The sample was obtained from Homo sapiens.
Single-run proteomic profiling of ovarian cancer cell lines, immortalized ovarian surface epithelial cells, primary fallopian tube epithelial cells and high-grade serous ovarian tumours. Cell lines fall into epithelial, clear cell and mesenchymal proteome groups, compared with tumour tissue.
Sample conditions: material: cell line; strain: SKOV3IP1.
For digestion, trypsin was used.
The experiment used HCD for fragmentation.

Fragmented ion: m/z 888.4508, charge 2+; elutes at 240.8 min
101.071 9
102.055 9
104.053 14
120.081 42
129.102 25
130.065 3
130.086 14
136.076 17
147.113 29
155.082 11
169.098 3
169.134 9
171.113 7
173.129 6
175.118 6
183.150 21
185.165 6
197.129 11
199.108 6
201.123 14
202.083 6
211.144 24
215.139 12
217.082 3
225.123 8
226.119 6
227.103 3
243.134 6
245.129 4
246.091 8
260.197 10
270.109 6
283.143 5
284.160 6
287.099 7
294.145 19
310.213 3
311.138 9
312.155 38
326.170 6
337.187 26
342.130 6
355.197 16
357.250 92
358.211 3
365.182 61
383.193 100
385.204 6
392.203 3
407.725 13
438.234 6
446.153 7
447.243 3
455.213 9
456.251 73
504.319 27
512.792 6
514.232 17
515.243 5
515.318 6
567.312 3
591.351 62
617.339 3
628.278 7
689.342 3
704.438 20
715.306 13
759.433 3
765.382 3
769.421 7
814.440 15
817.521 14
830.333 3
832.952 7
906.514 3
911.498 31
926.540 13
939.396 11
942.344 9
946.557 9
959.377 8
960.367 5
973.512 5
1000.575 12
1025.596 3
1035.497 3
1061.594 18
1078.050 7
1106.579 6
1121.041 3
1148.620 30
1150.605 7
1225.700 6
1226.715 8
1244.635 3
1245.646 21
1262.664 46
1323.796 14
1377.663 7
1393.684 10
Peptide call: (pyro)-QLSAMNSDELISFPLK
ID confidence: secure, 99%
Precursor error: +3.3 ppm
Intensity explained: 66%
Protein: ATPase MORC2 (MORC2, Q9Y6X9)
Position in protein: 933-948
Protein's organism: Homo sapiens
Observed mass: 1774.887 Da
Labelled peaks:
- 101.07: imm. Q
- 102.06: imm. E
- 104.05: imm. M
- 120.08: imm. F
- 129.10: y1-H2O
- 130.09: y1-NH3
- 147.11: y1
- 173.13: int LS-CO
- 183.15: int PL-CO
- 197.13: a2
- 201.12: int LS
- 202.08: int NS
- 211.14: int PL
- 215.14: int EL-CO
- 225.12: b2
- 243.13: int EL
- 245.13: int FP
- 246.09: int MN
- 260.20: y2
- 284.16: a3
- 294.15: b3-H2O
- 312.16: b3
- 355.20: a4
- 357.25: y3
- 358.21: int FPL
- 365.18: b4-H2O
- 383.19: b4
- 446.15: int NSDE
- 504.32: y4
- 514.23: b5
- 591.35: y5
- 628.28: b6
- 704.44: y6
- 715.31: b7
- 817.52: y7
- 830.33: b8
- 942.34: b9-NH3
- 946.56: y8
- 959.38: b9
- 1061.59: y9
- 1148.62: y10
- 1245.65: y11-NH3
- 1262.66: y11